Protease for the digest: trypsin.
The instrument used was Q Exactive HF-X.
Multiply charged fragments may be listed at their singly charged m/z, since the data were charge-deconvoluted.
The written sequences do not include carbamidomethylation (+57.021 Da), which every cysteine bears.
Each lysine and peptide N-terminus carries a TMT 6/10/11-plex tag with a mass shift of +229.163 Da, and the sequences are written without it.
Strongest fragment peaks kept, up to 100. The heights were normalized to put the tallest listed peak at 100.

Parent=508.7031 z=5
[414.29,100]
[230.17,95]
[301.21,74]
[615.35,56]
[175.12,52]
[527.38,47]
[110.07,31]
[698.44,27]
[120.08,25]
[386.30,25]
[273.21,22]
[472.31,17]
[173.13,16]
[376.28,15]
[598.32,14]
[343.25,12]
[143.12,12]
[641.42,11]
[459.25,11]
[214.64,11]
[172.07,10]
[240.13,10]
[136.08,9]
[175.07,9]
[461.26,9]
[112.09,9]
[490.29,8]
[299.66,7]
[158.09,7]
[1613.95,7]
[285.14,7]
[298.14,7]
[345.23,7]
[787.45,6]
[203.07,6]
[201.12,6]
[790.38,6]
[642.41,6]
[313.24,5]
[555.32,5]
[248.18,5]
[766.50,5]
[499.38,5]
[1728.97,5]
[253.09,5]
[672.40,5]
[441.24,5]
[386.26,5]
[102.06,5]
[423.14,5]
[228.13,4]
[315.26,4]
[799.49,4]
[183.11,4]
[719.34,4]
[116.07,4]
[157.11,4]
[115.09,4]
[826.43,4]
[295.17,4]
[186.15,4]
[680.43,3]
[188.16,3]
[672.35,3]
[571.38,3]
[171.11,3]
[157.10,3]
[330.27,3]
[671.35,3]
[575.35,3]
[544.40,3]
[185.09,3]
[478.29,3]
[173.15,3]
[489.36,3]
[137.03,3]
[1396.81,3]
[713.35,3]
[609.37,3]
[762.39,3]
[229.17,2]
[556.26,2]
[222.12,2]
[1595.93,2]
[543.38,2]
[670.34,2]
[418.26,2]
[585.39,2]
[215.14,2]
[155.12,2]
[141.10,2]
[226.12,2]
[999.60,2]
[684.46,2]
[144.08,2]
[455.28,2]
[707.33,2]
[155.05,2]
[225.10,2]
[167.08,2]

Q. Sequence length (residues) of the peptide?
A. 18 amino acid residues.

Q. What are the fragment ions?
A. b2 (414.29), whole tag (230.17), b1 (301.21), y4 (615.35), y1 (175.12), b3 (527.38), immonium H (110.07), b5 (698.44), immonium F (120.08), a2 (386.30), a1 (273.21), int NK (472.31), int SI-CO (173.13), y4-NH3 (598.32), int GI-CO (143.12), b4 (641.42), int NG (172.07), int DS-CO (175.07), y3-NH3 (461.26), immonium R-NH3 (112.09), y4-NH3++ (299.66), y1-NH3 (158.09), y11 (1613.95), int HF (285.14), int DS (203.07), int SI (201.12), a3 (499.38), y12 (1728.97), int DH (253.09), int HFR (441.24), int LN (228.13), b11++ (799.49), int SI-H2O (183.11), y1-H2O (157.11), y6-NH3 (826.43), b5-H2O (680.43), int NKV (571.38), int GI (171.11), y3 (478.29), y9-NH3 (1396.81), y5-NH3 (713.35), int DHFR (556.26), y11-H2O (1595.93), int INK (585.39), int INKV (684.46), int NG-CO (144.08), int DH-CO (225.10)

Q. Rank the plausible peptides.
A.
1. AILNGIDSINKVLDHFRR, 99%